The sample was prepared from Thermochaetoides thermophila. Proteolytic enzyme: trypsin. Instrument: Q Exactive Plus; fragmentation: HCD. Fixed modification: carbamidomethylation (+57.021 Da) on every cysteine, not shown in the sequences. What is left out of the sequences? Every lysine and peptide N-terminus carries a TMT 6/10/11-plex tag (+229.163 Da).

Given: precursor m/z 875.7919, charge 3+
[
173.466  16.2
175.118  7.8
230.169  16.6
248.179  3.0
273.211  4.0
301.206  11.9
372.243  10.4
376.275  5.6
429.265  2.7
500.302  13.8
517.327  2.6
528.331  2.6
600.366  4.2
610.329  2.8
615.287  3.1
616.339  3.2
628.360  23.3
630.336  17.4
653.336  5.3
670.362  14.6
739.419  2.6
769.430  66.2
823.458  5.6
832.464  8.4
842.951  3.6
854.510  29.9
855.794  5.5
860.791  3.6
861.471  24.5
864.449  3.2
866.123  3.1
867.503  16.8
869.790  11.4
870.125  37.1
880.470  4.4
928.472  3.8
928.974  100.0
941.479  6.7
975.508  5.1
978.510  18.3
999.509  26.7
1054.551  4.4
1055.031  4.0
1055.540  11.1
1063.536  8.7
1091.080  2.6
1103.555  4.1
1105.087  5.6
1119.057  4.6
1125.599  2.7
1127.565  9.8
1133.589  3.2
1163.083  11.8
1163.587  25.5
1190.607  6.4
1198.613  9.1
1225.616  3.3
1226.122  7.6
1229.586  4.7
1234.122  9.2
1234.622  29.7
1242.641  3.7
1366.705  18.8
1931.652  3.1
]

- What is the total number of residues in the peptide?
  Residues: 24.

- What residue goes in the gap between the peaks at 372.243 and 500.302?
  Observed difference: 128.059. Matching residue: glutamine (Q). Residue mass: 128.059.

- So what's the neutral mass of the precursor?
  It comes to 2624.354 Da, via (m/z − 1.00728) × 3.

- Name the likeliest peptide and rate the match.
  {"AAQQPSYQRPGSAIGDVPGVGNAR": 0.99}

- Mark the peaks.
  b16++ = 928.974; y8 = 769.430; precursor-NH3+++ = 870.125; y20++ = 999.509; y23++ isotope = 1163.587; b4 = 628.360; y15 = 1366.705; b17++ = 978.510; b9++ = 630.336; whole tag = 230.169; y7 = 670.362; b3 = 500.302; b1 = 301.206; y23++ = 1163.083; precursor-H2O+++ = 869.790; b19++ = 1055.540; b2 = 372.243; y22++ = 1127.565; y21++ = 1063.536; y1 = 175.118; b23++ = 1226.122; y10 = 941.479; b22++ = 1190.607; b20++ = 1105.087; y7-NH3 = 653.336; b7 = 975.508; y22-NH3++ = 1119.057; y11 = 1054.551; a4 = 600.366; b8 = 1103.555; y21-NH3++ = 1055.031; a1 = 273.211; b9-NH3 = 1242.641; b14++ = 842.951; b21++ = 1133.589; y12 = 1125.599

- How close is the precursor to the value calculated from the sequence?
  -3.2 ppm, based on a calculated m/z of 875.7947.

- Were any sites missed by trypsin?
  Missed cleavages: none.

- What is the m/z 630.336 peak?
  The peak at m/z 630.336 belongs to b9++, i.e. the first 9 residues (AAQQPSYQR), charge 2+.